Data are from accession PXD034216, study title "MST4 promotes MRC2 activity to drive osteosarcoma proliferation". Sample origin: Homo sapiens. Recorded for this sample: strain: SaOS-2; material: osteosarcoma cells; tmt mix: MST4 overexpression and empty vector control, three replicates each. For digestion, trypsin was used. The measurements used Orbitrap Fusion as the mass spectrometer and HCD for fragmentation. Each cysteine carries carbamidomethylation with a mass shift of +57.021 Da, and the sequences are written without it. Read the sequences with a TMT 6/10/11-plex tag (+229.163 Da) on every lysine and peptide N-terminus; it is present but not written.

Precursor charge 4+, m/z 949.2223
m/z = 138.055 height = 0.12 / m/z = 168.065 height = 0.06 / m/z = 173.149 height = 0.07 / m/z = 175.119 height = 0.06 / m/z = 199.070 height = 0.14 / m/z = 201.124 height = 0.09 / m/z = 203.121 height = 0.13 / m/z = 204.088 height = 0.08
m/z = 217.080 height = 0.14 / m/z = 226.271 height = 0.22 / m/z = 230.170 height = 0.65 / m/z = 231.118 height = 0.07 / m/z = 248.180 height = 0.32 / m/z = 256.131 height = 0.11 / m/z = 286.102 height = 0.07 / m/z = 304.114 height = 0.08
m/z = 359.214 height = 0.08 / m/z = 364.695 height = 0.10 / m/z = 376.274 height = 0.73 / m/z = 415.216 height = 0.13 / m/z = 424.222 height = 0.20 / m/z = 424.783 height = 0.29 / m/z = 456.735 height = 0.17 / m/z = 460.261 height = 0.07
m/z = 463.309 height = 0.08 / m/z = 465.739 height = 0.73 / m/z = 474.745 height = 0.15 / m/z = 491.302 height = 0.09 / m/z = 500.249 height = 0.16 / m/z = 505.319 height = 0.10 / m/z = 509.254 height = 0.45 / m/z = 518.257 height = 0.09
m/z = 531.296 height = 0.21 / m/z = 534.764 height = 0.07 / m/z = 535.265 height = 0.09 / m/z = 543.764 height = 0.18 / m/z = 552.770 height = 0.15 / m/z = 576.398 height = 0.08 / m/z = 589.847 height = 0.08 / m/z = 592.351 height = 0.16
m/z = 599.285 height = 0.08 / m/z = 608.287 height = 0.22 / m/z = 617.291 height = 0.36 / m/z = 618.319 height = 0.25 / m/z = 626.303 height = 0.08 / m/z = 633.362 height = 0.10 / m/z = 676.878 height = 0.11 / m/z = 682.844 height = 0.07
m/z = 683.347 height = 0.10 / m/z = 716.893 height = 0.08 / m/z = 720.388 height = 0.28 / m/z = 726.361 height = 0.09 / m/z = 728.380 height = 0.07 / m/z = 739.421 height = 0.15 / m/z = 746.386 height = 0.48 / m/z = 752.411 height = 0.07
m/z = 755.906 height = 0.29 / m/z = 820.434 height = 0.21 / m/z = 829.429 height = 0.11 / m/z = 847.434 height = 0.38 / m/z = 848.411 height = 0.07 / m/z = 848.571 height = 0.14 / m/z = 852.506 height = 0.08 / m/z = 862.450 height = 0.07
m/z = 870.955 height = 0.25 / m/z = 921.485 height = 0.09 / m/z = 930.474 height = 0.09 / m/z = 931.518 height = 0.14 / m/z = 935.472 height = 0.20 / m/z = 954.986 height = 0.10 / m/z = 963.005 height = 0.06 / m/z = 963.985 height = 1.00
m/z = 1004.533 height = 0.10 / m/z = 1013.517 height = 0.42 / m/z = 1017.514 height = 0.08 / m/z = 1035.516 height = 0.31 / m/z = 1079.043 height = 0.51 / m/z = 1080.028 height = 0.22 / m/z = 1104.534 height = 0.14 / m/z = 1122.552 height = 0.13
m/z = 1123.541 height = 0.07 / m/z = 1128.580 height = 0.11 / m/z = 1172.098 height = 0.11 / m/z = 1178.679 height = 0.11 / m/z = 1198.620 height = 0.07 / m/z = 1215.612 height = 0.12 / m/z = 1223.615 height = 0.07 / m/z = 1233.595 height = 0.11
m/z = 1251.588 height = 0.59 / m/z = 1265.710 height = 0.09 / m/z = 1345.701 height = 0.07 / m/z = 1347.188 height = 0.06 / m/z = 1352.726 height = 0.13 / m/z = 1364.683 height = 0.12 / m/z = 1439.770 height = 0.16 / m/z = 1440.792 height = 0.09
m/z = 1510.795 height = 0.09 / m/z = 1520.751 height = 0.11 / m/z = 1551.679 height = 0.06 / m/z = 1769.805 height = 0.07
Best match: ETASQTTSSEISSVMVGETEASSSSQDKDK
Assignment confidence: high
Monoisotopic mass: 3792.8667 Da | Precursor mass error: -1.7 ppm | Share of listed intensity explained: 61% | Bonds covered: 26 of 29 | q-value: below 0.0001 | Source protein: Serine/threonine-protein phosphatase 4 regulatory subunit 2 (PPP4R2, Q9NY27) | Location: 258-287 | Protein's organism: Homo sapiens
Fragment assignments: 199.070: internal-SE-H2O | 201.124: internal-IS | 203.121: internal-VM-CO | 217.080: internal-SE | 230.170: cleaved tag | 231.118: internal-VM | 286.102: internal-SSE-H2O | 304.114: internal-SSE | 359.214: b1+ | 376.274: y1+ | 424.783: y3++ | 460.261: b2+ | 491.302: y2+ | 531.296: b3+ | 589.847: y6++ | 618.319: b4+ | 633.362: y7++ | 676.878: y8++ | 720.388: y9++ | 728.380: b5-H2O+ | 746.386: b5+ | 755.906: y10++ | 820.434: y11++ | 829.429: b6-H2O+ | 847.434: b6+ | 848.571: y3+ | 862.450: y12-NH3++ | 870.955: y12++ | 930.474: b7-H2O+ | 935.472: y13++ | 954.986: y14-H2O++ | 963.985: y14++ | 1004.533: y15-H2O++ | 1013.517: y15++ | 1017.514: b8-H2O+ | 1035.516: b8+ | 1079.043: y16++ | 1104.534: b9-H2O+ | 1122.552: b9+ | 1128.580: y17++ | 1172.098: y18++ | 1178.679: y6+ | 1215.612: y19++ | 1233.595: b10-H2O+ | 1251.588: b10+ | 1265.710: y7+ | 1352.726: y8+ | 1364.683: b11+ | 1439.770: y9+ | 1510.795: y10+ | 1520.751: b13-H2O+